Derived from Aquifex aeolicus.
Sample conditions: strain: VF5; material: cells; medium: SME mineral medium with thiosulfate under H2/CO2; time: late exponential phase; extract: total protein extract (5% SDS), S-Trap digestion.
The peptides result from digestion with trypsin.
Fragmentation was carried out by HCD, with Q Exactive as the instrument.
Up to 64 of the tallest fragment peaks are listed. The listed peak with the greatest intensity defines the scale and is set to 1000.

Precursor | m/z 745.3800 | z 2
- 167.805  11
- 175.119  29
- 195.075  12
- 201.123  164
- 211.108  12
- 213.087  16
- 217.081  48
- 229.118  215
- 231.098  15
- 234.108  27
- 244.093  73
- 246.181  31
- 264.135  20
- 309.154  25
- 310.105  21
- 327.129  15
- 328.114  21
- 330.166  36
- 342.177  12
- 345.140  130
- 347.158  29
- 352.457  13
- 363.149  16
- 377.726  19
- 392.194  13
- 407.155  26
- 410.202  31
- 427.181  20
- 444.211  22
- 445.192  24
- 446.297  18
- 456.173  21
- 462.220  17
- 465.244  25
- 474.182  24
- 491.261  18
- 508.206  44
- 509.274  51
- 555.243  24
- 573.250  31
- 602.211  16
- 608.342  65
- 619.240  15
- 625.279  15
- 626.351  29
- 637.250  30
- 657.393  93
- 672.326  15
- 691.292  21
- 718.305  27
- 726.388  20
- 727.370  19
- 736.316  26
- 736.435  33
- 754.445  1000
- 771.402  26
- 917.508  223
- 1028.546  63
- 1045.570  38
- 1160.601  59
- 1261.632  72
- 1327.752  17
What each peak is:
- y2 +VK, 246.18
- y4 +TV, 446.30
- y6 +PN, 657.39
- y7 +P, 754.45
- y7++, 377.73
- y8 +Y, 917.51
- y9 +Q, 1045.57
- y10 +D, 1160.60
- y11 +T, 1261.63
- b2 +VE, 229.12
- b3 +T, 330.17
- b4 +D, 445.19
- b5 +Q, 573.25
- b6 +Y, 736.32
- y7-H2O, 736.44
- y9-NH3, 1028.55
- b2-H2O, 211.11
- b4-H2O, 427.18
- b5-H2O, 555.24
- b6-H2O, 718.31
- a2, 201.12
- internal ET-H2O, 213.09
- internal TD, 217.08
- internal ET, 231.10
- internal DQ, 244.09
- internal PPN, 309.15
- internal TDQ-H2O, 327.13
- internal TDQ, 345.14
- internal DQY, 407.16
- internal PPNT, 410.20
- internal ETDQ, 474.18
- internal TDQY, 508.21
- internal PPNTV, 509.27
- internal PPNTVV, 608.34
Best hit: VETDQYPPNTVVK
Assignment confidence: very high
Chemical formula: C66H104N16O23
Calculated monoisotopic mass: 1488.7460 Da
Cleavages seen: 8 of 12
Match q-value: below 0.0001
Organism: Aquifex aeolicus
Neutral mass: 1488.745 Da
Order taken from the database: V1-E2, P8-N9, T10-V11, V12-K13